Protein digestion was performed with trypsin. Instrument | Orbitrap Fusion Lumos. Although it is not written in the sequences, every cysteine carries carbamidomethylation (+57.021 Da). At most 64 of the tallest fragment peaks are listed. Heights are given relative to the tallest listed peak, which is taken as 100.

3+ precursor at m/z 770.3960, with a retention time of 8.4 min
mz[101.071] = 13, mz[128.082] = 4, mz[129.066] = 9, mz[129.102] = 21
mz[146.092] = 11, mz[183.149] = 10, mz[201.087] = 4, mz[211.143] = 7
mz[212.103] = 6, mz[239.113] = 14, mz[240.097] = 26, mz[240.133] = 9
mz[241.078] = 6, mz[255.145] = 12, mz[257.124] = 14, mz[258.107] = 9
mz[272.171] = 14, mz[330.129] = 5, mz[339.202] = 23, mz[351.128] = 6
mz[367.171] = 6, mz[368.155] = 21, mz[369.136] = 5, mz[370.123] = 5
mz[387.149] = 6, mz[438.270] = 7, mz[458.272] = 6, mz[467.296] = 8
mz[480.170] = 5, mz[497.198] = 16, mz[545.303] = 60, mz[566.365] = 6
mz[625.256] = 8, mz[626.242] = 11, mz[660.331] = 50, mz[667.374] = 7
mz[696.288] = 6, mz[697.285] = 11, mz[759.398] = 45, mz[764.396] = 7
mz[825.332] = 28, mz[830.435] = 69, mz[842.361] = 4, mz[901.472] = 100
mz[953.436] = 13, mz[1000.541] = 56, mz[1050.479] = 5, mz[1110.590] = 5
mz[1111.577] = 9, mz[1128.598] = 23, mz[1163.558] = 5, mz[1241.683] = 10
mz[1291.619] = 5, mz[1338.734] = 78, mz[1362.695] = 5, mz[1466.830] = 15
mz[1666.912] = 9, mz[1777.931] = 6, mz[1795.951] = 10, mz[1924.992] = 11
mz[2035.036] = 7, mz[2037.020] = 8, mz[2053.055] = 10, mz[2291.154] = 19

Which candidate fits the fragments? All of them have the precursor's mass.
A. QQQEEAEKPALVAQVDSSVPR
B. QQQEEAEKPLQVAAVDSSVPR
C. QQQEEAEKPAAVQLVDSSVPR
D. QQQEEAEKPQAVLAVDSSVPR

B
Matched b and y ions per candidate: 13 for A, 17 for B, 14 for C and 14 for D.

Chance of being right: 99%
Peaks accounted for:
101.071  a1
183.149  internal-PL-28
201.087  internal-EA
211.143  internal-PL
239.113  b2-18
240.097  b2-17
255.145  y2-17
257.124  b2
258.107  internal-QE
272.171  y2
330.129  internal-EEA
339.202  internal-PLQ
367.171  b3-18
368.155  b3-17
387.149  internal-QEE
438.270  internal-PLQV
458.272  y4
467.296  internal-KPLQ
497.198  b4-17
545.303  y5
625.256  b5-18
626.242  b5-17
660.331  y6
696.288  b6-18
759.398  y7
764.396  parent-18(3+)
825.332  b7-18
830.435  y8
901.472  y9
953.436  b8-18
1000.541  y10
1050.479  b9-18
1110.590  y11-18
1111.577  y11-17
1128.598  y11
1163.558  b10-18
1241.683  y12
1291.619  b11-18
1338.734  y13
1466.830  y14
1666.912  y16
1777.931  y17-18
1795.951  y17
1924.992  y18
2035.036  y19-18
2053.055  y19